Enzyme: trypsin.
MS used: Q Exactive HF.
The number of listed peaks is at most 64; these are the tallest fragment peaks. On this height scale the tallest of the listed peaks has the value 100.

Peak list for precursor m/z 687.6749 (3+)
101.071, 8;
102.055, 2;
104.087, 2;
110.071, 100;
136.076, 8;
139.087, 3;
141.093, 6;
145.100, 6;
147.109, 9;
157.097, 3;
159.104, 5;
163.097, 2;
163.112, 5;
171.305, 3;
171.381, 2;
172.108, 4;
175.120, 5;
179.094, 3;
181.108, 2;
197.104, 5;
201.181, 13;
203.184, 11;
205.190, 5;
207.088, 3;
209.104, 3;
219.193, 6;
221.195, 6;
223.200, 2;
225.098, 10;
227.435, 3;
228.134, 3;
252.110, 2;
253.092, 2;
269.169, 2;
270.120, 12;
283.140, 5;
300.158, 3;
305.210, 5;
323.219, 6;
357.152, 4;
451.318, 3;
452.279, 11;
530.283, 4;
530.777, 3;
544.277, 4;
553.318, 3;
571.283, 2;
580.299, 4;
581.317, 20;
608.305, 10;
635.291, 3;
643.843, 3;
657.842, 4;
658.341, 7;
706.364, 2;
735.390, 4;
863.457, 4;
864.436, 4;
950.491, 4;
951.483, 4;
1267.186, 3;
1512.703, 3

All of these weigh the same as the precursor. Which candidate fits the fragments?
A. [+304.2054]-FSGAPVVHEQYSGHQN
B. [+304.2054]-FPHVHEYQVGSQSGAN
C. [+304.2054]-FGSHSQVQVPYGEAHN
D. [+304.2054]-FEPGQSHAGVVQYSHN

Best fit: D
For the b and y ions, the match counts are 1 for A, 2 for B, 2 for C and 10 for D.

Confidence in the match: confident
Annotation: 270.120 is y2; 357.152 is y3; 452.279 is b1; 581.317 is b2; 735.390 is b4; 863.457 is b5; 950.491 is b6; 544.277 is b7++; 608.305 is b9++; 657.842 is b10++; 252.110 is y2-H2O; 253.092 is y2-NH3; 571.283 is b8-NH3++; 157.097 is internal-GV; 181.108 is internal-HA-CO; 197.104 is internal-SH-CO; 207.088 is internal-SH-H2O; 209.104 is internal-HA; 225.098 is internal-SH; 228.134 is internal-VQ; 283.140 is internal-PGQ; 101.071 is imm. Q; 102.055 is imm. E; 110.071 is imm. H; 136.076 is imm. Y; 658.341 is b10++ isotope